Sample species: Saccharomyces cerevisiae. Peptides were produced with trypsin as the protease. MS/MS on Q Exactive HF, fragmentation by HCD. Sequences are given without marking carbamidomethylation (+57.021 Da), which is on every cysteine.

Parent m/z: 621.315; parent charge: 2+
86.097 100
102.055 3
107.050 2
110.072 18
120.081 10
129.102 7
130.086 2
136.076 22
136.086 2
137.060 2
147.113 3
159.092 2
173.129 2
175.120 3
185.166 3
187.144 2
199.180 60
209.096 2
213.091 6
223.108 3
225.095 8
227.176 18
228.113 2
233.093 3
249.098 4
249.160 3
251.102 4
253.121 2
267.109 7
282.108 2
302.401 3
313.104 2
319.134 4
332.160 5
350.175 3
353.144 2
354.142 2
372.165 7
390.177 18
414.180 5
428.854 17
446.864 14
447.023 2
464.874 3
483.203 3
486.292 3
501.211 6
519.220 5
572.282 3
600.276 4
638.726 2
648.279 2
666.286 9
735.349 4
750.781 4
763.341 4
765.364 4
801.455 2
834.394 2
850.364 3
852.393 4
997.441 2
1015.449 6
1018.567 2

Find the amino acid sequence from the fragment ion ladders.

The neutral mass calculated from the precursor m/z 621.315 and charge 2+ is 1240.615 Da.

Beginning at water plus a proton (19.018), read the y ions from the C-terminus:
y2 253.121: +234.103 = maybe A + Y, or F + S, or H + P; order not shown
y3 390.177: +137.056 = H
y4 519.220: +129.043 = E
y5 666.286: +147.066 = F
y6 765.364: +99.078 = V
y7 852.393: +87.029 = S
y8 1015.449: +163.056 = Y
From the end of the y ladder to the whole peptide (MH+): 226.17 = tentatively L/I + L/I

Sequence with mass gaps: {226.17}YSVFEH{234.103}.

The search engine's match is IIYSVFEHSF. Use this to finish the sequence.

II weighs 226.168, for the gap of 226.17.
SF weighs 234.100, for the gap of 234.103.
Calculated mass 1240.613 Da; observed 1240.615 Da.

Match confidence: 99%
Assignments:
mz,ion
86.097,imm L/I
199.180,a2
136.076,imm Y
390.177,y3
110.072,imm H
227.176,b2
120.081,imm F
666.286,y5
372.165,y3-H2O
267.109,internal EH
1015.449,y8
501.211,y4-H2O
519.220,y4
414.180,internal FEH
852.393,y7
765.364,y6
251.102,internal YS
249.098,internal EH-H2O
102.055,imm E
223.108,internal YS-CO
233.093,internal YS-H2O
997.441,y8-H2O
354.142,internal EHS
834.394,y7-H2O
253.121,y2
648.279,y5-H2O